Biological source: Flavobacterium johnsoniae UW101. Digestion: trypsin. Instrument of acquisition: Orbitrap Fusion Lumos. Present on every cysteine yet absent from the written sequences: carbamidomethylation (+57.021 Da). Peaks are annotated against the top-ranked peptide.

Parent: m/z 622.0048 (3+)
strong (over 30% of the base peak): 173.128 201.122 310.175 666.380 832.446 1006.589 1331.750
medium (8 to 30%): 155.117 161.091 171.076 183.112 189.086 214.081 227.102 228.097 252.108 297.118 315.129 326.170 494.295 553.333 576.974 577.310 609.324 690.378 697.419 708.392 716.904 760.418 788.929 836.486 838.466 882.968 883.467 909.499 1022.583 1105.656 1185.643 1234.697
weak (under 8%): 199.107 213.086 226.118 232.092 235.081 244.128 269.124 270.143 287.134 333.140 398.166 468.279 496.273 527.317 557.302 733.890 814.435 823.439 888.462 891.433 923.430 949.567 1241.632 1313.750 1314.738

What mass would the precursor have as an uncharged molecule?
(m/z − 1.00728) × 3 = 1862.993 Da.

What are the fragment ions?
310.18: y2, 494.30: y4, 609.32: y5, 708.39: y6, 836.49: y7, 949.57: y8, 1006.59: y9, 1105.66: y10, 553.33: y10(2+), 1234.70: y11, 1331.75: y12, 666.38: y12(2+), 716.90: y13(2+), 760.42: y14(2+), 788.93: y15(2+), 832.45: y16(2+), 882.97: y17(2+), 201.12: b2, 690.38: y6-18, 1313.75: y12-18, 823.44: y16-18(2+), 183.11: b2-18, 270.14: b3-18, 173.13: a2, 161.09: internal TS-28, 171.08: internal TS-18, 189.09: internal TS, 199.11: internal TP, 214.08: internal SGS-18, 227.10: internal PE, 232.09: internal SGS, 326.17: internal PEV, 333.14: internal TSGS, 496.27: internal PEVGL, 883.47: y17(2+)+i

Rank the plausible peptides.
1. VTSGSTPEVGLKVDALYK: very high

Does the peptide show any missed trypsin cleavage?
Yes: after K12 (1 in all).

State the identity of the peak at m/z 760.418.
m/z 760.418 is y14(2+): the last 14 residues (STPEVGLKVDALYK), charge 2+.

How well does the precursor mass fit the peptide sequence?
The calculated value is m/z 622.0069, and the resulting error is -3.4 ppm.